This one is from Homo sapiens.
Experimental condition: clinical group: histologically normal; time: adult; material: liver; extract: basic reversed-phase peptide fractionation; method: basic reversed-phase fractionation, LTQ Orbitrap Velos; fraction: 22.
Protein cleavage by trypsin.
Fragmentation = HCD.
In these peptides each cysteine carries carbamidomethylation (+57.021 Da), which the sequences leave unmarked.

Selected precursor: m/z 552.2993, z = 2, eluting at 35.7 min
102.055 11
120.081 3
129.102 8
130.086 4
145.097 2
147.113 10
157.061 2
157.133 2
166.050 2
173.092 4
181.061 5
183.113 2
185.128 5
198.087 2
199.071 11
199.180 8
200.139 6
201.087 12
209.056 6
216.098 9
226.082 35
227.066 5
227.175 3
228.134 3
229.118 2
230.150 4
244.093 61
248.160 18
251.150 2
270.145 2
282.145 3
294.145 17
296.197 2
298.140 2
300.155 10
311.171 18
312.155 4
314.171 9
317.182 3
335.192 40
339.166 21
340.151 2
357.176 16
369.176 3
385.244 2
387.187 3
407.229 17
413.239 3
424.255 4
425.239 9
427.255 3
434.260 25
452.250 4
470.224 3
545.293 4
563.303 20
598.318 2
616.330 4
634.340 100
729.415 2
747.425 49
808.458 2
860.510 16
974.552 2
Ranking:
  Q[+0.9840]NLIAEVSTK | 0.98
PTMs: deamidation on Q1
Chemical formula: C47H82N12O18
Share of listed intensity explained: 82%
Backbone bonds with an ion: 9 of 9
Protein match: Carbamoyl-phosphate synthase [ammonia], mitochondrial (CPS1, P31327)
Position in protein: 198-207
Protein's organism: Homo sapiens
Neutral mass: 1102.584 Da
Residues whose order the peaks leave open: none
Ions assigned:
102.055 11 a(1)
120.081 3 ?
129.102 8 y(1)-H2O
130.086 4 y(1)-NH3
145.097 2 ?
147.113 10 y(1)
157.061 2 ?
157.133 2 internal-IA-CO
166.050 2 ?
173.092 4 internal-AE-CO
181.061 5 ?
183.113 2 ?
185.128 5 internal-IA
198.087 2 ?
199.071 11 ?
199.180 8 internal-LI-CO
200.139 6 internal-NL-CO
201.087 12 internal-AE
209.056 6 ?
216.098 9 a(2)
226.082 35 b(2)-H2O
227.066 5 b(2)-NH3
227.175 3 internal-LI
228.134 3 internal-NL
229.118 2 internal-EV
230.150 4 y(2)-H2O
244.093 61 b(2)
248.160 18 y(2)
251.150 2 ?
270.145 2 ?
282.145 3 internal-AEV-H2O
294.145 17 ?
296.197 2 ?
298.140 2 ?
300.155 10 internal-AEV
311.171 18 ?
312.155 4 ?
314.171 9 internal-IAE
317.182 3 y(3)-H2O
335.192 40 y(3)
339.166 21 b(3)-H2O
340.151 2 b(3)-NH3
357.176 16 b(3)
369.176 3 ?
385.244 2 ?
387.187 3 internal-AEVS
407.229 17 ?
413.239 3 internal-IAEV
424.255 4 ?
425.239 9 ?
427.255 3 internal-LIAE
434.260 25 y(4)
452.250 4 b(4)-H2O
470.224 3 ?
545.293 4 y(5)-H2O
563.303 20 y(5)
598.318 2 ?
616.330 4 y(6)-H2O
634.340 100 y(6)
729.415 2 y(7)-H2O
747.425 49 y(7)
808.458 2 ?
860.510 16 y(8)
974.552 2 y(9)